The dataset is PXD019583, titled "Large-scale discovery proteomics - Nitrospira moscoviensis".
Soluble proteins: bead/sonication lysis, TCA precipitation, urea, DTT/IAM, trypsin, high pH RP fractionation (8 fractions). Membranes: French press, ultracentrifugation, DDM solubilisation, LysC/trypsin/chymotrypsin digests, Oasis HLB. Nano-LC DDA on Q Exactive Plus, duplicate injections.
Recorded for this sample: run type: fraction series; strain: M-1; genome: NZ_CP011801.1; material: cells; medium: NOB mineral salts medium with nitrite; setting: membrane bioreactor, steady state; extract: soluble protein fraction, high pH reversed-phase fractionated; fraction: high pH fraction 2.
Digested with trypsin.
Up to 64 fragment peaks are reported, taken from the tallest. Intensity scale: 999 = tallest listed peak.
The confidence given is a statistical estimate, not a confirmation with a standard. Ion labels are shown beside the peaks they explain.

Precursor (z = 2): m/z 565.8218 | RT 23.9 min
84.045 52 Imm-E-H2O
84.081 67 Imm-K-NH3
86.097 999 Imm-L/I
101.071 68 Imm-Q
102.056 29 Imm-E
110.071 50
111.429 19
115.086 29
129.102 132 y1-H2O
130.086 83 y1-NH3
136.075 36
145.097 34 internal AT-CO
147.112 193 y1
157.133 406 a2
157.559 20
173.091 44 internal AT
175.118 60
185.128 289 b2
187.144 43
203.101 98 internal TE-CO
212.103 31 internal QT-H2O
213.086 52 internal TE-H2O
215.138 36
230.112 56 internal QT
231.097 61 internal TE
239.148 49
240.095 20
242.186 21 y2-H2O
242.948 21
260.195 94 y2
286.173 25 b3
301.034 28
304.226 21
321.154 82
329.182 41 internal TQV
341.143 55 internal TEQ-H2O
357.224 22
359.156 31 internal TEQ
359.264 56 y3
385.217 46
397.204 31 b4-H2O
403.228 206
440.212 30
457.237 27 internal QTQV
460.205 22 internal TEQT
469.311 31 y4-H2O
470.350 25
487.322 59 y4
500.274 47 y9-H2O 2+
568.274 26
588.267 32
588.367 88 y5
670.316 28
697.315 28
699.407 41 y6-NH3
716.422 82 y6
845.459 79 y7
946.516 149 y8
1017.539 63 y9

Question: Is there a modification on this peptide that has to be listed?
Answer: Negative.

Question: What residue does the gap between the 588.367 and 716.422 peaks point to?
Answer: Observed difference: 128.055. Matching residue: glutamine (Q). Residue mass: 128.059.

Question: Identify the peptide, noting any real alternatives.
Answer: IATEQTQVIK
P(correct): 0.99

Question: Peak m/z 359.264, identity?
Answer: That's y3 at m/z 359.264, in other words the last 3 residues (VIK), charge 1+.

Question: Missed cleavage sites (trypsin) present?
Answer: Missed sites: 0.

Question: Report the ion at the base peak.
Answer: m/z 86.097 is identified as Imm-L/I, representing the immonium ion of leucine or isoleucine.

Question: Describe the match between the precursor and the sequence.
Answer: Referenced to the computed m/z of 565.8244, the error is -4.6 ppm.